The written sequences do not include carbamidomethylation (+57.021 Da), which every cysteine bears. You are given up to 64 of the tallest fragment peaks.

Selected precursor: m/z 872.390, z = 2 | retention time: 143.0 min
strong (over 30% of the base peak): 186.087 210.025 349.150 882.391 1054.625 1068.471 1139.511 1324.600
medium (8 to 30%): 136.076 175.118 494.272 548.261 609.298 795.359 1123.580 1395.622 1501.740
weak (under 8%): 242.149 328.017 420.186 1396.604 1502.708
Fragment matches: 136.076 Y immonium, 175.118 y_1, 186.087 b_2, 349.150 b_3, 420.186 b_4, 494.272 y_4, 609.298 y_5, 795.359 y_7, 882.391 y_8, 1068.471 y_9, 1139.511 y_10, 1324.600 y_12, 1395.622 y_13
Candidate: ANYAGQAWSADDFTAR
Confidence: high, 99%
Also possible: none
Formula: C76H106N22O26
Calculated monoisotopic mass: 1742.7649 Da
Share of listed intensity explained: 71%
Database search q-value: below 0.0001
Source protein: Metalloprotease TldD/E C-terminal domain-containing protein (PP_4950, Q88D77)
Protein positions: 180-195
Protein's organism: Pseudomonas putida
Order taken from the database: A1-N2, G5-Q6, A10-D11, F13-A15

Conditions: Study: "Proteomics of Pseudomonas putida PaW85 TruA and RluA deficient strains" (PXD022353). Sampled organism(s): Pseudomonas putida KT2440. Recorded for this sample: strain: PaW85 (KT2440 isogenic); material: whole cells; genotype: rluA deletion; medium: M9 glucose + casamino acids; time: mid-log phase. Enzyme used for proteolysis: trypsin. The mass spectrometer was LTQ Orbitrap XL.